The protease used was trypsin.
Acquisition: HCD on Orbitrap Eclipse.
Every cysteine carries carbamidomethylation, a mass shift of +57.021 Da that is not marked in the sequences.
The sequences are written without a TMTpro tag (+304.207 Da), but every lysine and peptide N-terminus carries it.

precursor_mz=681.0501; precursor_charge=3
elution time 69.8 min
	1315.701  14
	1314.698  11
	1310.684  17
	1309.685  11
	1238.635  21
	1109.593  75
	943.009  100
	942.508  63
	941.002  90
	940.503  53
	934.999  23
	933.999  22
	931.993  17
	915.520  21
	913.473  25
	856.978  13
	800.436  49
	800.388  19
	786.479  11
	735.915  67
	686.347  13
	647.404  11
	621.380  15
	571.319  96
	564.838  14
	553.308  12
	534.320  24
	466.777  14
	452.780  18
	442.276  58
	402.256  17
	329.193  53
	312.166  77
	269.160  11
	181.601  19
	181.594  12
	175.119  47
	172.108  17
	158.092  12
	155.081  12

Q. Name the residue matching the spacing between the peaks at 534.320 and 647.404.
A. Difference 113.084, in line with leucine or isoleucine (L/I) (residue mass 113.084).

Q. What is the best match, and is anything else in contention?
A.
- TQLREPVLNDELPGR 0.99

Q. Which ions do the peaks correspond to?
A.
155.081: internal PG
158.092: y1-NH3
175.119: y1
312.166: y3-NH3
329.193: y3
402.256: b4++
442.276: y4
466.777: b5++
534.320: b2
553.308: y5-H2O
564.838: b7++
571.319: y5
621.380: b8++
647.404: b3
686.347: y6
735.915: b10++
786.479: b4-NH3
800.388: y7
800.436: b11++
856.978: b12++
913.473: y8
915.520: b5-NH3
1109.593: y10
1238.635: y11

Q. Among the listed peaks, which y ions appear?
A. y1, y3, y4, y5, y6, y7, y8, y10 and y11.

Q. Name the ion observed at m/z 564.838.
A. mz=564.838; ion=b7++; description=the first 7 residues (TQLREPV), charge 2+